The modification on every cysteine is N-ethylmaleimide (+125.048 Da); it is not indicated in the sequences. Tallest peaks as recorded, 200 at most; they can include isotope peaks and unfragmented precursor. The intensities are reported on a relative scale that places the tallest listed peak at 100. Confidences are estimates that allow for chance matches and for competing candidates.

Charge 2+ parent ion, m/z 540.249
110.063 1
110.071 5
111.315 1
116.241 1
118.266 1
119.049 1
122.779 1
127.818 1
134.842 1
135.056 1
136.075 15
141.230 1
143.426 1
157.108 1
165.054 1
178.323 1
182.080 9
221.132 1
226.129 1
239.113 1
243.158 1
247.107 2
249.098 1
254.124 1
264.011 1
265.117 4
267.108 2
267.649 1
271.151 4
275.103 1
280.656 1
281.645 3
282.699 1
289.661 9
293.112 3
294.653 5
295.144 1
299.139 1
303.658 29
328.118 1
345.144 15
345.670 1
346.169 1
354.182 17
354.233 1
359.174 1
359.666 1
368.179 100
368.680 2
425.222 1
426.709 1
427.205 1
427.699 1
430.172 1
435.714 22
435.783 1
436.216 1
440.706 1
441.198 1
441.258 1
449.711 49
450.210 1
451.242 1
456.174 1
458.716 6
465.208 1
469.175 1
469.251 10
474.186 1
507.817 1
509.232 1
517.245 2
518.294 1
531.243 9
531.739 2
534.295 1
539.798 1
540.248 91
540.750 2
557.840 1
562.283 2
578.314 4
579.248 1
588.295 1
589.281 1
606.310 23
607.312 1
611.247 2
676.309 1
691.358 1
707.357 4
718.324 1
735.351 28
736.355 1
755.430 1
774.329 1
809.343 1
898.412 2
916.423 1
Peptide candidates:
1. RNPTHEYY, almost certain
Modified residues: none
Calculated mass: 1078.4832 Da
Intensity explained: 83%
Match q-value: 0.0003
Peptide ends: one end was not made by the enzyme
Order not fixed by the main ion series: R1-N2, P3-T4
Peak identities: y1 +Y (182.080) | y2 +Y (345.144) | y3 +E (474.186) | y4 +H (611.247) | y6 +PT (809.343) | b2 +RN (271.151) | b4 +PT (469.251) | b5 +H (606.310) | b5++ (303.658) | b6 +E (735.351) | b6++ (368.179) | b7 +Y (898.412) | b7++ (449.711) | y3-H2O (456.174) | b2-NH3 (254.124) | b4-H2O (451.242) | b5-H2O (588.295) | b5-NH3 (589.281) | b5-H2O++ (294.653) | b5-NH3++ (295.144) | b6-NH3 (718.324) | b6-H2O++ (359.174) | b6-NH3++ (359.666) | b7-H2O++ (440.706) | b7-NH3++ (441.198) | a2 (243.158) | a4 (441.258) | a5 (578.314) | a6 (707.357) | p-H2O++ (531.243) | p++ (540.248) | internal TH (239.113) | internal HE-H2O (249.098) | internal EY-CO (265.117) | internal HE (267.108) | internal EY-H2O (275.103) | internal EY (293.112) | internal HEY (430.172) | internal NPTH (450.210) | internal PTHE (465.208) | imm. H (110.071) | imm. Y (136.075) | b6++ iso1 (368.680) | p++ iso1 (540.750) | b5 iso1 (607.312) | b6 iso1 (736.355)

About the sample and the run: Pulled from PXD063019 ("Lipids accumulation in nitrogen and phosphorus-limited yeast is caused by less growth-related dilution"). The study covers Yarrowia lipolytica and Rhodotorula toruloides. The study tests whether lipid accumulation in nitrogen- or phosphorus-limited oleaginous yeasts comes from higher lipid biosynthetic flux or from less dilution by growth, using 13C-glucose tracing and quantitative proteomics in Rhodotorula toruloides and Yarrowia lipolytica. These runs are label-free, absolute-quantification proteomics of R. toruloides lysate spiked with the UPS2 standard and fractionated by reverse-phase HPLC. Recorded for this sample: strain: IFO0880; material: cells; method: label-free data-dependent acquisition, Orbitrap Fusion Lumos. The digestion used trypsin. MS/MS fragmentation: HCD.